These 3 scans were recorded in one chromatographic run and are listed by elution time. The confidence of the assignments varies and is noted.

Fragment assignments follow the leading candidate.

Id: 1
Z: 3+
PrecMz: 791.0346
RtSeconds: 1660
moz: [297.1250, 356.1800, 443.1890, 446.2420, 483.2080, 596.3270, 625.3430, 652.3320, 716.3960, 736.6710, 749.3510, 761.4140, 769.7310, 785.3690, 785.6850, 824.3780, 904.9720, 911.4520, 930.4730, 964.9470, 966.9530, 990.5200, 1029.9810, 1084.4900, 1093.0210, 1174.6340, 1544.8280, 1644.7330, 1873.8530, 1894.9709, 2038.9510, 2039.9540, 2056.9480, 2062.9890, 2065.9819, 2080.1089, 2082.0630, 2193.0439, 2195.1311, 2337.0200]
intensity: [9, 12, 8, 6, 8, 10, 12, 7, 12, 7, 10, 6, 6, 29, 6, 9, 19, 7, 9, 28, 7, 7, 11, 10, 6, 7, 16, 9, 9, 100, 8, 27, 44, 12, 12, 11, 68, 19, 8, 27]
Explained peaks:
596.3270,y4
749.3510,y12^2+
785.3690,p-17^3+
964.9470,y16^2+
1084.4900,y18-17^2+
1093.0210,y18^2+
1644.7330,y13
2038.9510,y17-18
2056.9480,y17
Likeliest peptide: WQQGNIFSC[Carbamidomethyl]SVMHEALH[Carbamidomethyl]NR (doubtful)

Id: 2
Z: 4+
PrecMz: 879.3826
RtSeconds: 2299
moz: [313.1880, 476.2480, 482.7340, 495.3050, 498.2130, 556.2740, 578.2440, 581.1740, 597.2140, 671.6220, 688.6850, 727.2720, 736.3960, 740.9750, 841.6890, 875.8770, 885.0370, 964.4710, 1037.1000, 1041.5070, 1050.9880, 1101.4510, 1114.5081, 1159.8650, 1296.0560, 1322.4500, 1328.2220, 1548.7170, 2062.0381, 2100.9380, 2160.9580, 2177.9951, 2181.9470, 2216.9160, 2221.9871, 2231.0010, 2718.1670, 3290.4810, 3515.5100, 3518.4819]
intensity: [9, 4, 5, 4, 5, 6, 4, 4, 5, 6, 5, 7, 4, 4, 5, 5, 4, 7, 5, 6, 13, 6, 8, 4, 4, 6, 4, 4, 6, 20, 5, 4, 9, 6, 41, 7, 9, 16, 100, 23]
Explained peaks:
482.7340,y8^2+
498.2130,b4
556.2740,y9^2+
597.2140,b10^2+
964.4710,y8
1037.1000,b28^3+
1322.4500,b11
2062.0381,y19
2718.1670,y24
3290.4810,y29
Likeliest peptide: SHC[Carbamidomethyl]IAEVENDEMPADLPSLAADFVESKDVC[Carbamidomethyl]K with a calcium ion in place of two protons (+37.947 Da); the site is not settled (tentative)

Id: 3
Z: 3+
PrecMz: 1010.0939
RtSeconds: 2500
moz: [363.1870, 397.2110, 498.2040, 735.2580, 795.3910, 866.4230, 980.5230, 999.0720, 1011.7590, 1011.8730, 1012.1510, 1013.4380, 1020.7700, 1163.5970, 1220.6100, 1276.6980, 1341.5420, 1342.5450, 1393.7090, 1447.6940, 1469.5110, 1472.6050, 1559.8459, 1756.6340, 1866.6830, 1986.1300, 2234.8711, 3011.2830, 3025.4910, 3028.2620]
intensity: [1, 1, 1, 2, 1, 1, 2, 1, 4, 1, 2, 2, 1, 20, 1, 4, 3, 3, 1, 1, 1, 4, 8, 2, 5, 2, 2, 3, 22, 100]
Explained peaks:
363.1870,y3
498.2040,b4
735.2580,b12^2+
795.3910,y7
866.4230,y8
1163.5970,y11
1276.6980,y12
1469.5110,b12
Likeliest peptide: SHC[Carbamidomethyl]IAEVENDEM[Oxidation]PADLPSLAADFVESK, carrying a calcium ion in place of two protons (+37.947 Da) at an undetermined site (tentative)

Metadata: Sample origin: Homo sapiens. enzyme=trypsin. Instrument of acquisition: maXis.